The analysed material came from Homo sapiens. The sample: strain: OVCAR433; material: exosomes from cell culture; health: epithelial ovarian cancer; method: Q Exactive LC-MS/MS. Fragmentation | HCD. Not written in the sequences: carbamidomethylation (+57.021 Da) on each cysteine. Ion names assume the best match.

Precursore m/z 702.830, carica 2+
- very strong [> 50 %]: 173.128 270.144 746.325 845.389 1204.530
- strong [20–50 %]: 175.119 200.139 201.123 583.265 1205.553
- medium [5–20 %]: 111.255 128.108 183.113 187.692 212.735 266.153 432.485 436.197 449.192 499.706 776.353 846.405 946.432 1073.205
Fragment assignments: 175.119: y1, 436.197: y3, 583.265: y4, 746.325: y5, 845.389: y6, 946.432: y7, 1204.530: y10, 201.123: b2, 183.113: b2-H2O, 270.144: b3-H2O, 173.128: a2
Proposed peptides: {"VTSGNTVYFTCR": "99%"}
Modified residues: only the fixed ones | Chemical formula: C60H93N17O20S | Calculated mass: 1403.6503 Da | Matched intensity: 68% | Bond coverage: 7 of 11 | Protein match: Peroxidasin homolog (PXDN, Q92626) | Protein's organism: Homo sapiens | Observed mass: 1403.645 Da | Order taken from the database: V1-T2, S3-N5, T10-C11